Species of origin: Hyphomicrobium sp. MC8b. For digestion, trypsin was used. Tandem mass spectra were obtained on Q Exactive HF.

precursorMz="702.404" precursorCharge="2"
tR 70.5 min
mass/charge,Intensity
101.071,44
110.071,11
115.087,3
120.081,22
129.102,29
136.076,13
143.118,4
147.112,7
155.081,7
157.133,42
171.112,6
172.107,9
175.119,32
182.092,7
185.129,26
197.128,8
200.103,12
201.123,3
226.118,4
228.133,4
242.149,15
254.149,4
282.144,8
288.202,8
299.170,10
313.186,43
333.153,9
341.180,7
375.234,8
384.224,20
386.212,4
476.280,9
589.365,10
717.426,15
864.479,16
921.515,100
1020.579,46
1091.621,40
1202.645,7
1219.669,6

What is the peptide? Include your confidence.
ALQAVGFQITSIR (99%)

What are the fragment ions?
101.07 (imm Q), 120.08 (imm F), 143.12 (internal AV-CO), 157.13 (a2+), 171.11 (internal AV), 172.11 (internal QA-CO), 175.12 (y1+), 185.13 (b2+), 200.10 (internal QA), 201.12 (internal SI), 228.13 (internal AVG), 242.15 (internal LQ), 288.20 (y2+), 299.17 (internal QAV), 313.19 (b3+), 333.15 (internal GFQ), 375.23 (y3+), 384.22 (b4+), 476.28 (y4+), 589.37 (y5+), 717.43 (y6+), 921.52 (y8+), 1020.58 (y9+), 1091.62 (y10+), 1202.65 (y11-NH3+), 1219.67 (y11+)

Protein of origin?
Small ribosomal subunit protein uS11 (rpsK, A0A1I7NCS8, Hyphomicrobium facile), residues 103 to 115 (not unique: other genes encoding it, 1).

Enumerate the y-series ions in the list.
y1, y2, y3, y4, y5, y6, y8, y9, y10 and y11.